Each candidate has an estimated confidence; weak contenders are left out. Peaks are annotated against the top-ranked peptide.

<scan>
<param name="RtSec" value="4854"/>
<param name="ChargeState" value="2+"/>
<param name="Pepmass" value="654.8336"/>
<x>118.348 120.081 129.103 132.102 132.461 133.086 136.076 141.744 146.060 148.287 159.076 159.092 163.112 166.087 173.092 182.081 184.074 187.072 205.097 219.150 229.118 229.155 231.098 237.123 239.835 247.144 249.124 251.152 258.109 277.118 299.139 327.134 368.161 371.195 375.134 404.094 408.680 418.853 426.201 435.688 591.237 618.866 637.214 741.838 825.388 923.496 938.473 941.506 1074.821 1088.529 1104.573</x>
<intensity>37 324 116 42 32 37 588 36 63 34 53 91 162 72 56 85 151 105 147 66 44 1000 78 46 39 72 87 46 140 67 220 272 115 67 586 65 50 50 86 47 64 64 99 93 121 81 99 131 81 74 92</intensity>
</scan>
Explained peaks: 136.08 Y immonium; 159.08 a(2); 159.09 W immonium; 187.07 b(2); 205.10 y(1); 258.11 b(3); 368.16 y(2); 371.20 b(4); 825.39 y(6); 923.50 b(9)-H2O; 938.47 y(7); 941.51 b(9); 1104.57 b(10)
Peptide: GEALLKNNTYW
Match confidence: 0.99
PTMs: none; Molecular formula: C60H89N15O18; Explained intensity: 28%; Bonds covered: 6 of 10; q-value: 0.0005; From protein: E3 ubiquitin-protein ligase UBR3 (UBR3, Q6ZT12); Species: Homo sapiens; Order taken from the database: G1-E2, K6-T9

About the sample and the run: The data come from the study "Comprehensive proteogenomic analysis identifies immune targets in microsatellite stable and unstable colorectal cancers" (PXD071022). Derived from Homo sapiens. The sample: material: primary tumor tissue (sigmoid colon); clinical group: colon adenocarcinoma; extract: HLA class I peptides (W6/32 immunoprecipitation). Protease digestion: not performed. For these measurements the instrument was Orbitrap Ascend.